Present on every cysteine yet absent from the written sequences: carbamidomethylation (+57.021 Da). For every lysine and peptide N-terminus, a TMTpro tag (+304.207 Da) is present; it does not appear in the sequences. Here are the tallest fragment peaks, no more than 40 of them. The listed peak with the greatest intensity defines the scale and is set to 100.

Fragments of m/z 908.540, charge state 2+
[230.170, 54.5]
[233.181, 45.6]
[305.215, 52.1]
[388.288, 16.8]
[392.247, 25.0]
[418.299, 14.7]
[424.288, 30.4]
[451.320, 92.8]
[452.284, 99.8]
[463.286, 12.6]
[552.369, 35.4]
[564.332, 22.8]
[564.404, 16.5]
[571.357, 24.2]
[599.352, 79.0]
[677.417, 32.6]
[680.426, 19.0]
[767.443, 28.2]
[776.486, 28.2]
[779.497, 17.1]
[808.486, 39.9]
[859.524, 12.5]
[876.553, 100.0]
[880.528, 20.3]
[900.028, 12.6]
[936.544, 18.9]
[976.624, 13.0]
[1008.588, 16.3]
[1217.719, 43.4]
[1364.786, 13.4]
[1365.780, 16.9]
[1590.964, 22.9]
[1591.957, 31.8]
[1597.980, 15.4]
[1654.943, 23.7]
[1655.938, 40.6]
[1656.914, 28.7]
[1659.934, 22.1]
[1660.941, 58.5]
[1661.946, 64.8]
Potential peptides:
1. FFPALQGAQTK (prob. 0.99)
Calculated mass: 1815.0540 Da
Bond coverage: 8 of 10
Source protein: Tryptophan--tRNA ligase, cytoplasmic (WARS1, P23381)
Location: 339-349
Precursor neutral mass: 1815.065 Da
Specificity: one end was not made by the enzyme
Peak identities: 451.320 (y1); 552.369 (y2); 680.426 (y3); 808.486 (y5); 936.544 (y6); 1217.719 (y9); 1364.786 (y10); 452.284 (b1); 599.352 (b2); 767.443 (b4); 880.528 (b5); 1008.588 (b6); 424.288 (a1); 571.357 (a2); 900.028 (precursor-NH3++); 305.215 (cleaved tag); 1365.780 (y10 iso1)

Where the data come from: The sample analysed here came from Homo sapiens. Recorded for this sample: material: cells; health: childhood B cell precursor acute lymphoblastic leukemia; extract: soluble protein after heat treatment; fraction: 56. Proteins were proteolysed with trypsin. Fragment spectra were generated by HCD and measured on Q Exactive HF.